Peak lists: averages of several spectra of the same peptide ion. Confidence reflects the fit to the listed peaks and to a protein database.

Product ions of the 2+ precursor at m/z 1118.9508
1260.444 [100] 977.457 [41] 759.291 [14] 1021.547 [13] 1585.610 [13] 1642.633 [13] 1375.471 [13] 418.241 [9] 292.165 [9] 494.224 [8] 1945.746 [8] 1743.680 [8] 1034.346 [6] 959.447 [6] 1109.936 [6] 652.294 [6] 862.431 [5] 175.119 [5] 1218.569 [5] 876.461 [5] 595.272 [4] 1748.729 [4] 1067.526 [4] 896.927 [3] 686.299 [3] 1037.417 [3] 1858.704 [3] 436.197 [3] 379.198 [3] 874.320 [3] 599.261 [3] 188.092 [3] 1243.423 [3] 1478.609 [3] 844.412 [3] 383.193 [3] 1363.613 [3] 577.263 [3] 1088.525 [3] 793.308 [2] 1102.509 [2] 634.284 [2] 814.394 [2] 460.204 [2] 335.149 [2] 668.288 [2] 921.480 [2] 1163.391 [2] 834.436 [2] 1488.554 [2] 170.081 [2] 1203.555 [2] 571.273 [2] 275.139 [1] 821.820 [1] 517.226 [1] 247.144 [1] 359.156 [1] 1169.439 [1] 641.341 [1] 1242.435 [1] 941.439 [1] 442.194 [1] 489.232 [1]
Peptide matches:
1) YKSDTGPLDPEC(cam)DC(cam)YTC(cam)R (0.99)
Molecular formula: C91H137N25O35S3
Calculated monoisotopic mass: 2235.8871 Da
Bonds covered: 17 of 17
Protein: Queuine tRNA-ribosyltransferase (tgt, P0A847)
Location: 291-308
Organism: Escherichia coli
Order not fixed by the main ion series: none
Assignments:
1260.444 [100] [y9] 977.457 [41] [b9] 759.291 [14] [y5] 1021.547 [13] [?] 1585.610 [13] [y12] 1642.633 [13] [y13] 1375.471 [13] [y10] 418.241 [9] [?] 292.165 [9] [b2] 494.224 [8] [b4] 1945.746 [8] [y16] 1743.680 [8] [y14] 1034.346 [6] [y7] 959.447 [6] [b9-H2O] 1109.936 [6] [prec-H2O^2+] 652.294 [6] [b6] 862.431 [5] [b8] 175.119 [5] [y1] 1218.569 [5] [?] 876.461 [5] [?] 595.272 [4] [b5] 1748.729 [4] [?] 1067.526 [4] [?] 896.927 [3] [?] 686.299 [3] [?] 1037.417 [3] [y17^2+] 1858.704 [3] [y15] 436.197 [3] [y3] 379.198 [3] [b3] 874.320 [3] [y6] 599.261 [3] [y4] 188.092 [3] [?] 1243.423 [3] [y9-NH3] 1478.609 [3] [b13] 844.412 [3] [b8-H2O] 383.193 [3] [internal-GPLD] 1363.613 [3] [?] 577.263 [3] [b5-H2O] 1088.525 [3] [?] 793.308 [2] [y12^2+] 1102.509 [2] [?] 634.284 [2] [b6-H2O] 814.394 [2] [?] 460.204 [2] [?] 335.149 [2] [y2] 668.288 [2] [?] 921.480 [2] [?] 1163.391 [2] [y8] 834.436 [2] [a8] 1488.554 [2] [y11] 170.081 [2] [?] 1203.555 [2] [b11] 571.273 [2] [?] 275.139 [1] [b2-NH3] 821.820 [1] [y13^2+] 517.226 [1] [?] 247.144 [1] [?] 359.156 [1] [?] 1169.439 [1] [?] 641.341 [1] [?] 1242.435 [1] [y9-H2O] 941.439 [1] [?] 442.194 [1] [?] 489.232 [1] [b9^2+]

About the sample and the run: The sample is from Escherichia coli. Peptides were fragmented with HCD.